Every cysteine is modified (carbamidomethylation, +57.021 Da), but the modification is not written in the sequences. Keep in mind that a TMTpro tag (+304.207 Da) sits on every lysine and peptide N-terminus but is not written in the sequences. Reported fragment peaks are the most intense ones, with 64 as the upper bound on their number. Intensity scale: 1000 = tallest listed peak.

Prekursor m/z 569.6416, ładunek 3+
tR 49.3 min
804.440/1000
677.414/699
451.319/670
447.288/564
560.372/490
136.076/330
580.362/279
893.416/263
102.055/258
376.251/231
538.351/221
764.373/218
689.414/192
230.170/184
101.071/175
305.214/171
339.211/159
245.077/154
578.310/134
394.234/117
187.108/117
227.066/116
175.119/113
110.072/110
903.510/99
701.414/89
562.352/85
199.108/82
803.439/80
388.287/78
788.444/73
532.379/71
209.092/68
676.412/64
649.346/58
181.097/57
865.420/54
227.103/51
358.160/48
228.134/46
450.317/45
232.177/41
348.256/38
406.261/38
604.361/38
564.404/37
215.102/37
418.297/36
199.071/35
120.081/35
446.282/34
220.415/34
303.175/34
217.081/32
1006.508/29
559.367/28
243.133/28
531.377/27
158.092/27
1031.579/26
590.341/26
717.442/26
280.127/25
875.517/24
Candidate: TGDADELYSK (very strong, 99%)
PTMs: only the fixed ones
Molecular formula: C62[13C]14H121N13[15N]4O26
Calculated monoisotopic mass: 1705.9020 Da
Matched intensity: 29%
Bond coverage: 8 of 9
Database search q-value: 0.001
Observed mass: 1705.903 Da
Labelled peaks:
ion	m/z
y_1	451.32
y_2	538.35
y_3	701.41
b_1	406.26
b_3	578.31
b_4	649.35
b_5	764.37
b_6	893.42
b_7	1006.51
a_6	865.42
int. DEL	358.16
immonium E	102.06
immonium Y	136.08
cleaved tag	305.21
Further peaks fit a co-eluting peptide: AAIEDVQPEK (3+), giving b_2 447.29, b_3 560.37, y_2 580.36, y_3 677.41, b_4 689.41, b_5 804.44, b_6 903.51

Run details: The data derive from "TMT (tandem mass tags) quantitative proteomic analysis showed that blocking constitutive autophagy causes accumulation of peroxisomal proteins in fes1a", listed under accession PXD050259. Organism: Arabidopsis thaliana. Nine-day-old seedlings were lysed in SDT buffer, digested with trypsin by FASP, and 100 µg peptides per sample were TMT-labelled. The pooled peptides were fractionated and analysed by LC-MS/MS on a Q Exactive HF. Recorded for this sample: material: seedlings; medium: MS solid medium. Protease for the digest: trypsin. Acquisition details: instrument Q Exactive HF, fragmentation HCD.